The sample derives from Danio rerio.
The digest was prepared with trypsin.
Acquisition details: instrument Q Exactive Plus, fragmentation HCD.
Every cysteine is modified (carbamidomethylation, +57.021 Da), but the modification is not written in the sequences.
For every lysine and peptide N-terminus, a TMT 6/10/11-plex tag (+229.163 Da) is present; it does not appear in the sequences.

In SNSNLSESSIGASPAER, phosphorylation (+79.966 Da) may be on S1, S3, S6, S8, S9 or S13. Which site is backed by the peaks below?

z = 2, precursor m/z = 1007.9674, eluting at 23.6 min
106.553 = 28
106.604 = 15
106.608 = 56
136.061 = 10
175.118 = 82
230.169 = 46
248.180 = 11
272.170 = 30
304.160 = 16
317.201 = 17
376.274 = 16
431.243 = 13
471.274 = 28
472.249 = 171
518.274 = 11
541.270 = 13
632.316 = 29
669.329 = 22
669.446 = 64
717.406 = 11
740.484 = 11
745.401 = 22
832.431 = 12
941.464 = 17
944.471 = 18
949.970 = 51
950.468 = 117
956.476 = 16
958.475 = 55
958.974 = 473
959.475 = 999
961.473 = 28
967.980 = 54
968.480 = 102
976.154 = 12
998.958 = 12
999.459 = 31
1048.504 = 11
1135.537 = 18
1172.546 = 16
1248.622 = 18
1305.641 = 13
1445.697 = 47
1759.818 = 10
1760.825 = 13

Answer: S13 (SNSNLSESSIGAS(+79.97)PAER). Modification at S13 explains b9 at 1135.537, b10 at 1248.622 and b11 at 1305.641; modification at S9 does not. S13, not S8, is consistent with b9 at 1135.537, b10 at 1248.622 and b11 at 1305.641. Localization to S13 is in line with b7 at 961.473, b9 at 1135.537 and b10 at 1248.622; localization to S6 is not.

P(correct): 99%
Peak assignments: y1 (175.118), cleaved tag (230.169), y2 (304.160), b1 (317.201), b2 (431.243), y4 (472.249), b3 (518.274), y5-H3PO4 (541.270), b4 (632.316), y7-H3PO4 (669.329), a5 (717.406), b5 (745.401), b6 (832.431), y10-H3PO4 (956.476), p-H3PO4++ (958.974), p-H3PO4++ iso1 (959.475), b7 (961.473), p-H2O++ (998.958), b8 (1048.504), b9 (1135.537), y12-H3PO4 (1172.546), b10 (1248.622), b11 (1305.641), b13-H3PO4 (1445.697)